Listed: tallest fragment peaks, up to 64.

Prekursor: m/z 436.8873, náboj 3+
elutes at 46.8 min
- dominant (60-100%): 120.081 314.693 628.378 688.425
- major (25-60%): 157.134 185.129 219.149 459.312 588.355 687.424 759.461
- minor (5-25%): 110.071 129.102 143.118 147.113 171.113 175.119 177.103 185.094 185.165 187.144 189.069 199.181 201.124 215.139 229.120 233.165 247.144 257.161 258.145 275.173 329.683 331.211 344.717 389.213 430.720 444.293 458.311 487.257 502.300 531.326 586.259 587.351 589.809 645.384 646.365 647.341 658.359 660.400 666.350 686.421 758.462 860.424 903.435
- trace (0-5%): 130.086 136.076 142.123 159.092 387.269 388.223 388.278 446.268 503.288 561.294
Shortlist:
* MGFIGHYLDQK, probable, 95%
Modified residues: none | Formula: C60H89N15O16S | Theoretical neutral mass: 1307.6332 Da | Mass error: +5.2 ppm | Explained intensity: 18% | Backbone bonds with an ion: 7 of 10 | Protein match: ATP-citrate synthase (Acly, Q91V92) | Location: 1057-1067 | Organism: Mus musculus | Precursor neutral mass: 1307.640 Da | Cleavage: one end was not made by the enzyme | Order not shown by the fragments: M1-G2, G5-H6, L8-D9
Marked peaks: y1 (147.113) | y2 (275.173) | y4 (503.288) | y5 (666.350) | y7 (860.424) | y7^2+ (430.720) | y8^2+ (487.257) | b2 (189.069) | y1-18 (129.102) | y1-17 (130.086) | y2-18 (257.161) | y2-17 (258.145) | imm(H) (110.071) | imm(F) (120.081) | imm(Y) (136.076)

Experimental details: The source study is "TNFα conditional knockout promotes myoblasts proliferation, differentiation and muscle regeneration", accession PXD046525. The sample was sourced from Mus musculus. The sample: material: primary myoblasts; genotype: floxed control (Tnf flox); time: 2 days differentiation; extract: cytoplasmic protein fraction. Digestion enzyme: trypsin. Mass spectrometer Orbitrap Exploris 480, fragmentation HCD.